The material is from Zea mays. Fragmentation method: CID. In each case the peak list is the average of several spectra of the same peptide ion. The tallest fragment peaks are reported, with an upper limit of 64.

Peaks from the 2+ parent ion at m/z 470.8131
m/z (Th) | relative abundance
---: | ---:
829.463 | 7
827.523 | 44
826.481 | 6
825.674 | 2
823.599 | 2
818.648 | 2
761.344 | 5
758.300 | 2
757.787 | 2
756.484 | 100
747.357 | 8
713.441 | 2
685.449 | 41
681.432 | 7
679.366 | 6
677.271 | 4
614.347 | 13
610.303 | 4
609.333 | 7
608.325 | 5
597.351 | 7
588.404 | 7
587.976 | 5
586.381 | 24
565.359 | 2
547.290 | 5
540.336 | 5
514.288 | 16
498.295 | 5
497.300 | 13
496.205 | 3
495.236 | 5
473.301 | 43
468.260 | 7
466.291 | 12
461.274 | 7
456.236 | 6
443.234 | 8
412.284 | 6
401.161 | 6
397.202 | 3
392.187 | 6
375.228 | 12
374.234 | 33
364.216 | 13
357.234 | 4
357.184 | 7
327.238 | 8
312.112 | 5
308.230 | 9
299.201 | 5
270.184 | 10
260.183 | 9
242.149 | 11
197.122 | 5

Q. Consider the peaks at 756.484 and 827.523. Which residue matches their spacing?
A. The match is alanine (A): gap 71.039, residue mass 71.037.

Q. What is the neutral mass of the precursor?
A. Multiplying (m/z − 1.00728) by 2 gives a neutral mass of 939.612 Da.

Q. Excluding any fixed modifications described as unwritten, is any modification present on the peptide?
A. No, none.

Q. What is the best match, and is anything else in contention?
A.
#1 IAAVLVGGLK, 99%

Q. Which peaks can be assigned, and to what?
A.
- 242.149: internal AAV
- 299.201: y3-H2O
- 374.234: y4
- 473.301: y5
- 586.381: y6
- 685.449: y7
- 756.484: y8
- 827.523: y9